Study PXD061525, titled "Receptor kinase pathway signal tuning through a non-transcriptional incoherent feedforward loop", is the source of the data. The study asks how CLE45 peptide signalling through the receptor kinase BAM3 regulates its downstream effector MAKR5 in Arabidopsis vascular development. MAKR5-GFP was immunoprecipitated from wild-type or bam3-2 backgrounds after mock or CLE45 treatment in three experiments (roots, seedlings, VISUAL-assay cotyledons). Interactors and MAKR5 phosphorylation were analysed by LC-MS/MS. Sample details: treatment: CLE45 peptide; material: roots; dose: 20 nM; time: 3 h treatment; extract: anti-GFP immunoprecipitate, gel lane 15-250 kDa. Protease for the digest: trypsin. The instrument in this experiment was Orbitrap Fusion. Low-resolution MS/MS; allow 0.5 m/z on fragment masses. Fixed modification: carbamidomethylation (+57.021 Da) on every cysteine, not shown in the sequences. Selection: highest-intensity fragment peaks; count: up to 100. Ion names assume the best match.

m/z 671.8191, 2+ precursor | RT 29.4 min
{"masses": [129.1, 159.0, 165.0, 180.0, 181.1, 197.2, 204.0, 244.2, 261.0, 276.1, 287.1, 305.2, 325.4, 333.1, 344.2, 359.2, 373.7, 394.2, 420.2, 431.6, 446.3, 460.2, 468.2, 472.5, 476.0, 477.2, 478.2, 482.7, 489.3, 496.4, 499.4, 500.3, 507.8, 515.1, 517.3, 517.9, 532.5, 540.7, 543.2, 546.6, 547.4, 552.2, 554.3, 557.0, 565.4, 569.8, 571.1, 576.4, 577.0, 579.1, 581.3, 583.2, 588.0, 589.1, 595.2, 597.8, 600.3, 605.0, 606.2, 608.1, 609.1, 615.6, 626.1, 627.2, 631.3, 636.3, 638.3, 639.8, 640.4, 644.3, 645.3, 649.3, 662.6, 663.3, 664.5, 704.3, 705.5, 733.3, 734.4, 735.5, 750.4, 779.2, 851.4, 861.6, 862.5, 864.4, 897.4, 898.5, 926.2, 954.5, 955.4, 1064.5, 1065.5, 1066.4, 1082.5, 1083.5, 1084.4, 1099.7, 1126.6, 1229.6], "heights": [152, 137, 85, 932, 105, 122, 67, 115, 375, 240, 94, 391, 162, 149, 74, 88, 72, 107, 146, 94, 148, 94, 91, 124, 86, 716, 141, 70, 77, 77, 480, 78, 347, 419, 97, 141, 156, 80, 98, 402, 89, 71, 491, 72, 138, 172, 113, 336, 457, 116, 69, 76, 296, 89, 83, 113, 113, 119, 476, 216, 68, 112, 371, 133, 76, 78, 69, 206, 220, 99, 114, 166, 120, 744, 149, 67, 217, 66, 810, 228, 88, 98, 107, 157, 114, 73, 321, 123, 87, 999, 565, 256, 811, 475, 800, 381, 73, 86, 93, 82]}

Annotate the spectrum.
[(204.0, "y2"), (305.2, "y3"), (420.2, "y4"), (477.2, "y5"), (576.4, "y6"), (663.3, "y7"), (734.4, "y8"), (897.4, "y9"), (954.5, "y10"), (1082.5, "y11"), (1229.6, "y12"), (261.0, "b2"), (446.3, "b4"), (129.1, "y1-18"), (460.2, "y5-17"), (645.3, "y7-18"), (1064.5, "y11-18"), (581.3, "a5"), (478.2, "y5+i"), (735.5, "y8+i"), (898.5, "y9+i"), (955.4, "y10+i"), (1083.5, "y11+i")]

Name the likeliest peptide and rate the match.
IM[Oxidation]QGYASVGDTGK
Match probability: 0.99
Also possible: none in contention

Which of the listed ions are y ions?
y2, y3, y4, y5, y6, y7, y8, y9, y10, y11 and y12.